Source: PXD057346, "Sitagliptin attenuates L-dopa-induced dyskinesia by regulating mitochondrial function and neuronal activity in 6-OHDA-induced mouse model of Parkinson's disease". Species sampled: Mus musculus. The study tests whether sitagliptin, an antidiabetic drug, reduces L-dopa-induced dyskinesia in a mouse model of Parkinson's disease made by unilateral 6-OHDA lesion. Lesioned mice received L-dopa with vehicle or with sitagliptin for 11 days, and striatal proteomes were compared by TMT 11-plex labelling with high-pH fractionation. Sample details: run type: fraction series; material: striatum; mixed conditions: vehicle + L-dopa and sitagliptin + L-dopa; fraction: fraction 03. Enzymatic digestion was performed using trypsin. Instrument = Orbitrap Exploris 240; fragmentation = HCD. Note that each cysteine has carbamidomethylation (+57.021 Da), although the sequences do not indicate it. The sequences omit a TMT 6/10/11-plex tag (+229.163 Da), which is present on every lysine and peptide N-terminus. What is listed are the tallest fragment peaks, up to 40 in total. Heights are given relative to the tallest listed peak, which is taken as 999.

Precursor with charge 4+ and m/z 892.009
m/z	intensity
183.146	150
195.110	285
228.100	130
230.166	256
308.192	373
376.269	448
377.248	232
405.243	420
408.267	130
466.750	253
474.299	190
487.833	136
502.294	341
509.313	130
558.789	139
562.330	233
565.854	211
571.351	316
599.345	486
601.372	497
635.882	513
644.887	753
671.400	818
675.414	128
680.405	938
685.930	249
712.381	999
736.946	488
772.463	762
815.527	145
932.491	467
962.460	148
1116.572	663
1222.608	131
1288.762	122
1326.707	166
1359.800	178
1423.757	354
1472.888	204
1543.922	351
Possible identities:
* KLDTTLASALAPPPPPLPPLPSPCLADK (99%)
Mods: only the fixed ones | Molecular formula: C156[13C]12H277N34[15N]3O44S | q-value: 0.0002 | Protein: NHS-like protein 1 (Nhsl1, Q8CAF4) | Location: 913-940 | Taxon: Mus musculus
Fragment ions:
195.110: internal-PP
230.166: intact tag
308.192: internal-PPL
376.269: y1
405.243: internal-PPPL
408.267: b3 2+
466.750: y6 2+
502.294: internal-PPPPL
509.313: b5 2+
558.789: y8 2+
562.330: y3
565.854: b6 2+
599.345: internal-PPPPPL
601.372: b7 2+
635.882: b8-H2O 2+
644.887: b8 2+
671.400: b9-H2O 2+
675.414: y4
680.405: b9 2+
712.381: y11 2+
736.946: b10 2+
772.463: b11 2+
815.527: b3
932.491: y6
1116.572: y8
1288.762: b8
1326.707: y10
1359.800: b9
1423.757: y11
1472.888: b10
1543.922: b11